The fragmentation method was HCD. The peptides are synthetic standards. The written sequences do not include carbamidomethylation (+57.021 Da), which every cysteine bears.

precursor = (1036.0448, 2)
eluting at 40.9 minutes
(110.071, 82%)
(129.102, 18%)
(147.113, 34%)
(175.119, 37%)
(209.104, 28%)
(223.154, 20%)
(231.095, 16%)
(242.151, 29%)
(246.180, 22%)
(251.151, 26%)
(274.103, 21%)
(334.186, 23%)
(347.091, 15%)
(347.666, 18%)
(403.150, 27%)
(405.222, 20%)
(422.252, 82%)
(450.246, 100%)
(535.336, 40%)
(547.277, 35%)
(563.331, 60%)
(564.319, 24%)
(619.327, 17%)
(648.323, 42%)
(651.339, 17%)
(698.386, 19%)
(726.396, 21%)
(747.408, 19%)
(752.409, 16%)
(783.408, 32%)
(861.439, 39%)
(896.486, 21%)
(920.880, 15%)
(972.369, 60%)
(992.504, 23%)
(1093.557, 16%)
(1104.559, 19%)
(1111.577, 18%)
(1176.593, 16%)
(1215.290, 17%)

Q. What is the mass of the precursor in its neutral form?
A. 2070.075 Da; that is (m/z − 1.00728) times 2.

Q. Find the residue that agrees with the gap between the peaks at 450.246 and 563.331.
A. The match is leucine or isoleucine (L/I): gap 113.085, residue mass 113.084.

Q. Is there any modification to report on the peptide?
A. No, nothing to report.

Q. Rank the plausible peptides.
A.
#1 AGLAHLYGIAGSVNVTGDEVK (99%)

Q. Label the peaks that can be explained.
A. imm. H at 110.071, y(1)-H2O at 129.102, y(1) at 147.113, AH internal at 209.104, HL-CO internal at 223.154, b(3) at 242.151, y(2) at 246.180, HL internal at 251.151, TGD internal at 274.103, TGDE internal at 403.150, a(5) at 422.252, b(5) at 450.246, a(6) at 535.336, y(5) at 547.277, b(6) at 563.331, y(6) at 648.323, b(7) at 726.396, b(8) at 783.408, y(8) at 861.439, b(9) at 896.486, y(11) at 1104.559, b(12) at 1111.577